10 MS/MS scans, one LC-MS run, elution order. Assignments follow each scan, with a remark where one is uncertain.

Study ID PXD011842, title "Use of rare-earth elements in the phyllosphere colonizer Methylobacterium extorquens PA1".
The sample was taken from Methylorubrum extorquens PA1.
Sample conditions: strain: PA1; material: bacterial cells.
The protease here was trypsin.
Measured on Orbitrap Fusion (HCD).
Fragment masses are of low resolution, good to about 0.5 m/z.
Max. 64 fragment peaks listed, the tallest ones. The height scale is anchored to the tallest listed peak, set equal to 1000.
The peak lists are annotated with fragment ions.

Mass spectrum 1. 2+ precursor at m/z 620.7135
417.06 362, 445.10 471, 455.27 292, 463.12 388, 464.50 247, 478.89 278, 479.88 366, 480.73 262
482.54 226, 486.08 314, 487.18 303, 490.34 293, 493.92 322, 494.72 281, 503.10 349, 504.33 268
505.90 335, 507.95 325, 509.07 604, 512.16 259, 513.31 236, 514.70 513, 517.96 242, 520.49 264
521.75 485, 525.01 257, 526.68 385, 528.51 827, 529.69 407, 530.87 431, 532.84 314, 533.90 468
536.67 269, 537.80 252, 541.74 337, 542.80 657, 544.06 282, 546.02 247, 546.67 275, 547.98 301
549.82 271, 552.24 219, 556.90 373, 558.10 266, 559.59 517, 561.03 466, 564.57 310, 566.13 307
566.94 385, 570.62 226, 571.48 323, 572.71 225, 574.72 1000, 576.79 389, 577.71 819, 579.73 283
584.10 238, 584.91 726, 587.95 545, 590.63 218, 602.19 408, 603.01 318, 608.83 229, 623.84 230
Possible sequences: not identified

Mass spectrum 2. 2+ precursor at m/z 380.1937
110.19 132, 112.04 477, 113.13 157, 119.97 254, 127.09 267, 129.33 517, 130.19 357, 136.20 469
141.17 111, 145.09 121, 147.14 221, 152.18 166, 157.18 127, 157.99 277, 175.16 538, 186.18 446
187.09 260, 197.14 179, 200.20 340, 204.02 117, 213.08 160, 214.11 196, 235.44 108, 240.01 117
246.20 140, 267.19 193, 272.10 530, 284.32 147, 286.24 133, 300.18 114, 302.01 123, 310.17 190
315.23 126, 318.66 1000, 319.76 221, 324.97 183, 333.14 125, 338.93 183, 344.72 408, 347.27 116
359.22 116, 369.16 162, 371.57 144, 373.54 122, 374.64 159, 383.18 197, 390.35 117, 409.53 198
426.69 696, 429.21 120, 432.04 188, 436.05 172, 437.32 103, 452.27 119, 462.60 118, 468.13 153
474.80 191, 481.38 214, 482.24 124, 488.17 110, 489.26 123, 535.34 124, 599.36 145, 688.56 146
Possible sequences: unknown

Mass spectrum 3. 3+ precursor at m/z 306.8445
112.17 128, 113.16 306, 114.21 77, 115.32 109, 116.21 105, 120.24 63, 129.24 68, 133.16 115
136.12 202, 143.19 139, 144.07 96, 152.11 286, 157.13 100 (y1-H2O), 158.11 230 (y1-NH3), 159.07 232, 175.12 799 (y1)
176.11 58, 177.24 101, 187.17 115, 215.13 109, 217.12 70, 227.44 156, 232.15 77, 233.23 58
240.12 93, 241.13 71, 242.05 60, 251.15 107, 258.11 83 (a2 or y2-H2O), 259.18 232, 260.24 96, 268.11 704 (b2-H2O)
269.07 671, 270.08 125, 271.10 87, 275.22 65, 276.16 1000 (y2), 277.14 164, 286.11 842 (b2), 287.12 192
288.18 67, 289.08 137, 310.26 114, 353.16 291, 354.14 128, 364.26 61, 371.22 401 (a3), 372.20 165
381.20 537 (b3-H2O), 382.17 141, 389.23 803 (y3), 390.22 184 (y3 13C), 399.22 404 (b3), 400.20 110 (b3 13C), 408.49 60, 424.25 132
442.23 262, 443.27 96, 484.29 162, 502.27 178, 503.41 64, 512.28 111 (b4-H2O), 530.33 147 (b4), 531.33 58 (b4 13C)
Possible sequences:
- ERLMLTR (90%)

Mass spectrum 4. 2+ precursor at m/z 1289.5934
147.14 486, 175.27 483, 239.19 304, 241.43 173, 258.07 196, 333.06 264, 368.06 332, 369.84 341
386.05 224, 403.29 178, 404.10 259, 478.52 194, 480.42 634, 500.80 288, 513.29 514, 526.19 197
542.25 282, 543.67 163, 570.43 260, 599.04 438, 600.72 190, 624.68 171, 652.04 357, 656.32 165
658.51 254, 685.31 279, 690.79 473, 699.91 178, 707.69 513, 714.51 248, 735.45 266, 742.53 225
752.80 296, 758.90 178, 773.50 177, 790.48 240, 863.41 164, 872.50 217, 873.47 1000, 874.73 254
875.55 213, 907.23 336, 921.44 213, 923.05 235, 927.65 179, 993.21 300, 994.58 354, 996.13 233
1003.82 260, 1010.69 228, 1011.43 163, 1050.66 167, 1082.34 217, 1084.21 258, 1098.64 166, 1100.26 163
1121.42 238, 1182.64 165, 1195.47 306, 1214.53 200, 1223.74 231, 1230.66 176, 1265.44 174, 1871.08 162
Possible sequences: unknown

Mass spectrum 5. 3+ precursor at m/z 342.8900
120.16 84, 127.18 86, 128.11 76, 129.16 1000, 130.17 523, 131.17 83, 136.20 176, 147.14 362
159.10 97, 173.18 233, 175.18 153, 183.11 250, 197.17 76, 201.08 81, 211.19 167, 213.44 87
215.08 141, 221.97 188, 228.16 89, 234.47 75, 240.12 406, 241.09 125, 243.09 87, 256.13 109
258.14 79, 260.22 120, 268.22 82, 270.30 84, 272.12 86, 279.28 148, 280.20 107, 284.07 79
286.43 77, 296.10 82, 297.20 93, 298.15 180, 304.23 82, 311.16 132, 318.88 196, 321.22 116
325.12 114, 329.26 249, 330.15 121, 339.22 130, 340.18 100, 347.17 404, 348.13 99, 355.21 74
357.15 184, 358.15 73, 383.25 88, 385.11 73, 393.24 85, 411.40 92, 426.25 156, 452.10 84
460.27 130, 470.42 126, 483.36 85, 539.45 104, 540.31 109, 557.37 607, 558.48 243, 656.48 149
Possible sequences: not identified

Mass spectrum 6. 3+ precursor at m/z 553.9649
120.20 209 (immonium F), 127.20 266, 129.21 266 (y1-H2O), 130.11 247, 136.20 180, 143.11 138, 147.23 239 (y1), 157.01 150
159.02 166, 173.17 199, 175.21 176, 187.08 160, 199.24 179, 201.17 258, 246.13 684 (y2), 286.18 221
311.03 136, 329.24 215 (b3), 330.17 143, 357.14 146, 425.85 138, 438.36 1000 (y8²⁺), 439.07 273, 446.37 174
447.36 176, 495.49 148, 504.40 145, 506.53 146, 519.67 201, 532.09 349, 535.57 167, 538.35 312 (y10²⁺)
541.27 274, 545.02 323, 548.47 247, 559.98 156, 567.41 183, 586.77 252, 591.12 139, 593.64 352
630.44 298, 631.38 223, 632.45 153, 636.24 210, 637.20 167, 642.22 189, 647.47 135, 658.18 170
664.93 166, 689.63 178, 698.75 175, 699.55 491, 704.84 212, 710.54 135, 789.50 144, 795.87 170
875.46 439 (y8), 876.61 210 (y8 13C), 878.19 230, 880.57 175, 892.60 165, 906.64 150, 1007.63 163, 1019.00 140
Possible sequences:
- QSLQQSLPGGRFDVK (50%)

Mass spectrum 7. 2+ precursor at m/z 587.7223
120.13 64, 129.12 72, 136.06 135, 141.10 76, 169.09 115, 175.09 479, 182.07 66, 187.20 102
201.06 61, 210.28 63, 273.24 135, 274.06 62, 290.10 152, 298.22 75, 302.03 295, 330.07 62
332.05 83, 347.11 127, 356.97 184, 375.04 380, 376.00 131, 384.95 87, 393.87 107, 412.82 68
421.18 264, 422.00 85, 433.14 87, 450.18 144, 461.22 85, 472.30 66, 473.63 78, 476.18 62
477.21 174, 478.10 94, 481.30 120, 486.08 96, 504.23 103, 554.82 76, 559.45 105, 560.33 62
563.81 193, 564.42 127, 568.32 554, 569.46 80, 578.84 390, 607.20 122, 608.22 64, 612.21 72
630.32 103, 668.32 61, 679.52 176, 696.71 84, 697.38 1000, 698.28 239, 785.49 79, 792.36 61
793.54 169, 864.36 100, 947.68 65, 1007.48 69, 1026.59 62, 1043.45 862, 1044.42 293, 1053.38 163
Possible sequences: unassigned

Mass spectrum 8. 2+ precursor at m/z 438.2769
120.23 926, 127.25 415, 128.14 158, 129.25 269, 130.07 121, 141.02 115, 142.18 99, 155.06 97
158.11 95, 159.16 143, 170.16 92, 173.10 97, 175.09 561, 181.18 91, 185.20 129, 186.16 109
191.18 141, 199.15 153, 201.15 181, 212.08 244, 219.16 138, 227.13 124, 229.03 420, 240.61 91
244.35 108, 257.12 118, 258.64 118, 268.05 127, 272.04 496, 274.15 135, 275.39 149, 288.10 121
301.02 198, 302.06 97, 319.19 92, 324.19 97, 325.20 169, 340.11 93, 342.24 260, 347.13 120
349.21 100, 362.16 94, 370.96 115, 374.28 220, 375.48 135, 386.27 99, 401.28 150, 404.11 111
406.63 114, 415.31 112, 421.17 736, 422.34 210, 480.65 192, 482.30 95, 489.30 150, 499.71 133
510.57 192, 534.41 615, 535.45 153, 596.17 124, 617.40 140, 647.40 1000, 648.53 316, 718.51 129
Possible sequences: no peptide assigned

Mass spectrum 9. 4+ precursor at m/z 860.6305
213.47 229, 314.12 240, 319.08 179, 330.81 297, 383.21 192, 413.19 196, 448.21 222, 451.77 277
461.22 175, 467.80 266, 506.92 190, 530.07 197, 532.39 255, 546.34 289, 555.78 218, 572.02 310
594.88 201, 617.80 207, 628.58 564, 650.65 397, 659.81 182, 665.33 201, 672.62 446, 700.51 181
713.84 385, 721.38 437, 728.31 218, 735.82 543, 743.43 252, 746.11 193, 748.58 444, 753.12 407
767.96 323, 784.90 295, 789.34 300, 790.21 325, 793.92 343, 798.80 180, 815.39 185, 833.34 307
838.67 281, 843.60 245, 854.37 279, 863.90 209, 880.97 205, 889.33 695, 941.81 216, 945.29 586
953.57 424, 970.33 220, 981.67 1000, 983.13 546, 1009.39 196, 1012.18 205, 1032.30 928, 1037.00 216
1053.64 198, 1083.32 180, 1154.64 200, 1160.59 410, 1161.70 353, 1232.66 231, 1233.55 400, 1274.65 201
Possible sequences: not identified

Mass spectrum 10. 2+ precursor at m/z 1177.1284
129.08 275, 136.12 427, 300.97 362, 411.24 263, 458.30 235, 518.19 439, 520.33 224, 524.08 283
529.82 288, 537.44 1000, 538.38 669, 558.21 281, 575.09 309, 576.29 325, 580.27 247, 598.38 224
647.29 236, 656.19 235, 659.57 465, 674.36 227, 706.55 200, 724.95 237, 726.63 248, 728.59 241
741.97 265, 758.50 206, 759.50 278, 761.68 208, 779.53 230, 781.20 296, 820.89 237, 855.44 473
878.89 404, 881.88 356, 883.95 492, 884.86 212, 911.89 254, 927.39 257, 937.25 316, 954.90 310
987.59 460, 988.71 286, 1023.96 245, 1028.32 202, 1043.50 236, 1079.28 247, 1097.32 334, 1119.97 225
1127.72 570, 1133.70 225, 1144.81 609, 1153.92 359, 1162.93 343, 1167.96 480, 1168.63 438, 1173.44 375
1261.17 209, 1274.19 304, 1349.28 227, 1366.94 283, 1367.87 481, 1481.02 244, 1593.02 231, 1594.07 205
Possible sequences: none found